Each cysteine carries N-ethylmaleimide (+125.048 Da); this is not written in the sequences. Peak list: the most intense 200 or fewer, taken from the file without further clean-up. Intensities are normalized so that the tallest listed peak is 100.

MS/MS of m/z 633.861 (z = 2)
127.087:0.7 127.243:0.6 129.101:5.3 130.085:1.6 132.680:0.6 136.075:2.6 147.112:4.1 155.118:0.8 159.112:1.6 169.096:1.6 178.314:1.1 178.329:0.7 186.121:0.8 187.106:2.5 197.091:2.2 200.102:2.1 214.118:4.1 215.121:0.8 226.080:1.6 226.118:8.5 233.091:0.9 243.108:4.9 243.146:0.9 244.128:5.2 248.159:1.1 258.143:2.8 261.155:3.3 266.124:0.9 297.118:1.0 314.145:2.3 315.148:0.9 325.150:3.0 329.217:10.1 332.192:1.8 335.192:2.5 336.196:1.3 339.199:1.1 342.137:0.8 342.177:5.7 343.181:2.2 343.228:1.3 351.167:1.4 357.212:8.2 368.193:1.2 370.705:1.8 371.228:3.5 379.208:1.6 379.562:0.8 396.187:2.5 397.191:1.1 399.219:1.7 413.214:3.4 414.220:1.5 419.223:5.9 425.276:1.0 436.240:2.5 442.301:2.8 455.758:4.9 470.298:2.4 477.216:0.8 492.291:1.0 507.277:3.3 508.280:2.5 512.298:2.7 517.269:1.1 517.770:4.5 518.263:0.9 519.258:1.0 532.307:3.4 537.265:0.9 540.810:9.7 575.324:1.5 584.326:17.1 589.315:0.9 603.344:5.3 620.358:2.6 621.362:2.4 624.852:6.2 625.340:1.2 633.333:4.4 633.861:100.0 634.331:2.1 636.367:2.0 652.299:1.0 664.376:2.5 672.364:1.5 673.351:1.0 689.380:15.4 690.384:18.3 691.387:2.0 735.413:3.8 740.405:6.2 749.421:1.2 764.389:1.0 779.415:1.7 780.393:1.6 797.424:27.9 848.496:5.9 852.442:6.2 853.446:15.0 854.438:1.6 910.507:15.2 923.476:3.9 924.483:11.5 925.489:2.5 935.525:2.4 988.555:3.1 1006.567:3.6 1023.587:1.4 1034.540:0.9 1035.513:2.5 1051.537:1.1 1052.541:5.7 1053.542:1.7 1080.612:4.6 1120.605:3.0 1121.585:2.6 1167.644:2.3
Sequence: VSGLIGHAISANK, confident
Mods: none; Explained intensity: 62%; Backbone bonds with an ion: 12 of 12; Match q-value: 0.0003; Order taken from the database: none
Labelled peaks: 633.861 p(2+) | 797.424 y8 | 584.326 y12(2+) | 910.507 y9 | 329.217 a4 | 540.810 y11(2+) | 226.118 b3-H2O | 357.212 b4 | 624.852 p-H2O(2+) | 740.405 y7 | 848.496 b9 | 419.223 y4 | 603.344 y6 | 129.101 y1-H2O | 244.128 b3 | 455.758 y9(2+) | 1080.612 y11 | 147.112 y1 | 735.413 b8 | 1006.567 b11 | 371.228 internal SGLI | 532.307 y5 | 261.155 y2 | 988.555 b11-H2O | 1120.605 b12 | 258.143 internal SGL | 442.301 a5 | 512.298 y10(2+) | 187.106 b2 | 664.376 b7 | 935.525 b10 | 470.298 b5 | 1167.644 y12 | 370.705 y7(2+) | 332.192 y3 | 399.219 y8(2+) | 779.415 y8-H2O | 130.085 y1-NH3 | 169.096 b2-H2O | 159.112 a2 | 780.393 y8-NH3 | 379.208 internal IGHA | 575.324 y12-H2O(2+) | 1023.587 y10 | 339.199 b4-H2O | 266.124 internal GHA | 243.146 y2-H2O

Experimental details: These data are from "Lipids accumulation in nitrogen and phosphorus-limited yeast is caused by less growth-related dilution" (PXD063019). The study covers Yarrowia lipolytica and Rhodotorula toruloides. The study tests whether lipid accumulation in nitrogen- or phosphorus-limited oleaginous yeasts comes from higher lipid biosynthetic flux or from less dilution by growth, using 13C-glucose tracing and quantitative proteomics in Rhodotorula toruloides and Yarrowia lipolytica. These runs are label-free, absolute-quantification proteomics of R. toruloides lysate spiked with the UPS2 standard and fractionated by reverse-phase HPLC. Sample details: strain: IFO0880; material: cells; method: label-free data-dependent acquisition, Orbitrap Fusion Lumos. Digestion: trypsin. Note that fragmentation was by HCD.